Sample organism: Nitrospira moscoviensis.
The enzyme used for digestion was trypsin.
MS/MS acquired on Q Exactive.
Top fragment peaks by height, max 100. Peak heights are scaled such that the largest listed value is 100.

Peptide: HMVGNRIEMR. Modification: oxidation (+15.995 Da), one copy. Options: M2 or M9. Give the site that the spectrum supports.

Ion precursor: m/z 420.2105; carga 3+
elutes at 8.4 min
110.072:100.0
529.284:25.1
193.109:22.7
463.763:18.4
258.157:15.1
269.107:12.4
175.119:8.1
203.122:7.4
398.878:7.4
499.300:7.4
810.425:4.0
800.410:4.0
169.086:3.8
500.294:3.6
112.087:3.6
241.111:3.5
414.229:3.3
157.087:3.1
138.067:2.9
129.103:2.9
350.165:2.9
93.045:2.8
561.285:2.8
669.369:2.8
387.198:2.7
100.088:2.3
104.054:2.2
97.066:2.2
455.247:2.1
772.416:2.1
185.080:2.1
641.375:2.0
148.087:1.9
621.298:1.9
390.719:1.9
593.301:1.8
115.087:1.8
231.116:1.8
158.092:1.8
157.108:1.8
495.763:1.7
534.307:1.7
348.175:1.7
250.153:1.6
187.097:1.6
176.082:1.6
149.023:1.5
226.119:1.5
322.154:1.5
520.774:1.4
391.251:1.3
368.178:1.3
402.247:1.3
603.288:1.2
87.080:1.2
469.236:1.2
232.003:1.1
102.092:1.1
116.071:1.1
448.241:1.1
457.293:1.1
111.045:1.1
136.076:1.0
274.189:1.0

Site assignment: M9 (HMVGNRIEM[+15.9949]R). M9 fits b2 at 269.107, b6^2 at 348.175 and y8^2 at 495.763; the alternative, M2, fails to.

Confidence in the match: 0.99
Peak identities: 175.119: y1; 322.154: y2; 495.763: y8^2; 561.285: y9^2; 269.107: b2; 368.178: b3; 348.175: b6^2; 469.236: b8^2; 157.108: y1-H2O; 158.092: y1-NH3; 258.157: y2-CH4SO; 387.198: y3-CH4SO; 463.763: y8-CH4SO^2; 529.284: y9-CH4SO^2; 350.165: b3-H2O; 241.111: a2; 398.878: precursor-CH4SO^3; 203.122: int(MV-CO); 231.116: int(MV); 104.054: M immonium; 110.072: H immonium; 112.087: R-NH3 immonium